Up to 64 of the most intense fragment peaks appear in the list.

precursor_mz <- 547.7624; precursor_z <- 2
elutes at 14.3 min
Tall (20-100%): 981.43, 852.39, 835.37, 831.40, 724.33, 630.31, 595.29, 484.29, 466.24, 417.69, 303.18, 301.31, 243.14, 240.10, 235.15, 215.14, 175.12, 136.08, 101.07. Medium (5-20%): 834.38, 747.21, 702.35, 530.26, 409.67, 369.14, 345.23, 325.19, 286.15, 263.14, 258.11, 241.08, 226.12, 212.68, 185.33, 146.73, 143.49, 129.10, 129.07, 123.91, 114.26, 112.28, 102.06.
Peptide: LEQEEYQR
Estimated confidence: confident, 99%
Modifications: none; Formula: C46H71N13O18; Calculated mass: 1093.5040 Da; Mass error: +5.7 ppm; Explained intensity: 65%; Backbone bonds with an ion: 7 of 7; Neutral mass: 1093.510 Da; Peptide ends: one end was not made by the enzyme; Residues whose order the peaks leave open: none
Peaks accounted for: 101.07: imm(Q) | 102.06: imm(E) | 136.08: imm(Y) | 175.12: y(1) | 215.14: a(2) | 240.10: int(EQ-H2O) | 243.14: b(2) | 258.11: int(EQ) | 286.15: y(2)-NH3 | 303.18: y(2) | 417.69: y(6)-H2O(2+) | 466.24: y(3) | 595.29: y(4) | 724.33: y(5) | 834.38: y(6)-H2O | 835.37: y(6)-NH3 | 852.39: y(6) | 981.43: y(7)

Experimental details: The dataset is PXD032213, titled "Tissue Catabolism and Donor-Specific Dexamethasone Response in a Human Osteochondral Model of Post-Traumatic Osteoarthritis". Species of origin: Homo sapiens. Conditions of this sample: material: explant culture medium; clinical group: normal (Collins grade 0-1); treatment: mechanical injury + TNF-alpha/IL-6/sIL-6R; dose: 60% strain impact; 25 ng/mL TNF-alpha + 50 ng/mL IL-6 + 250 ng/mL sIL-6R; time: pooled medium days 3-21; medium: low-glucose phenol red-free DMEM. Proteins were digested with trypsin. Peptides were fragmented with HCD and the spectra were recorded on Q Exactive HF-X.